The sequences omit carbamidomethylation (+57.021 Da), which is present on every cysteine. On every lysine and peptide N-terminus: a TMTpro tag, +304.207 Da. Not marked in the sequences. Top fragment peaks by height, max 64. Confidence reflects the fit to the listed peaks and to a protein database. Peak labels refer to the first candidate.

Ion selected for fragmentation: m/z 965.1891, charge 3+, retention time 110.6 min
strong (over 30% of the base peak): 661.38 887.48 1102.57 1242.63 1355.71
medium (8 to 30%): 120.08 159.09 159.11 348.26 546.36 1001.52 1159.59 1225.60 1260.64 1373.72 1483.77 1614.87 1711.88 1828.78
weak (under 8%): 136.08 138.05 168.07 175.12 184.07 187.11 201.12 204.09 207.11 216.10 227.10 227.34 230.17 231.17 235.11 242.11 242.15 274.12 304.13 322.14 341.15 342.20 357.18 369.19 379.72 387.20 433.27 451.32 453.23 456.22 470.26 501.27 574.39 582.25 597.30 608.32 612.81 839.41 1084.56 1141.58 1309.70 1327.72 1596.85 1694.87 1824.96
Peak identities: 661.38 b(3), 1242.63 b(9)-H2O, 1102.57 b(7), 887.48 b(5), 1355.71 b(10)-H2O, 1260.64 b(9), 1001.52 b(6), 159.09 immonium W, 1711.88 b(13)-H2O, 1483.77 b(11)-H2O, 120.08 immonium F, 1373.72 b(10), 159.11 internal SV-CO, 1614.87 b(12), 546.36 b(2), 1159.59 b(8), 433.27 b(1), 1084.56 b(7)-H2O, 231.17 y(2), 357.18 internal QLD, 304.13 internal SFS-H2O, 1141.58 b(8)-H2O, 187.11 internal SV, 1596.85 b(12)-H2O, 1824.96 b(14)-H2O, 207.11 internal SF-CO, 341.15 internal PEN, 242.15 internal IQ, 227.10 internal PE, 274.12 internal SW, 470.26 internal IQLD, 201.12 internal IS, 322.14 internal SFS, 342.20 internal LDL, 216.10 internal NT, 369.19 internal ISW-H2O, 387.20 internal ISW, 235.11 internal SF
Proposed peptide: QLDPENTGTIQLDLISWLSFSVL (confidence 0.99)
Modifications: only the fixed ones
Elemental formula: C126[13C]7H210N28[15N]2O41
Theoretical neutral mass: 2892.5445 Da
Precursor error: +0.3 ppm
Share of listed intensity explained: 78%
Cleavages seen: 11 of 22
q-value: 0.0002
From protein: Calpain-2 catalytic subunit (Capn2, Q07009)
Residues: 678-700
Protein's organism: Rattus norvegicus

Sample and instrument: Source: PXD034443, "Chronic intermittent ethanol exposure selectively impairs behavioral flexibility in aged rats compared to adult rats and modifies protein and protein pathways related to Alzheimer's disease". The material is from Rattus norvegicus. Conditions of this sample: material: hippocampus; time: young adult (8 weeks old at start); tmt mix: ethanol gavage and water gavage rats; fraction: 14. Protein cleavage by trypsin. These spectra were measured on Q Exactive HF.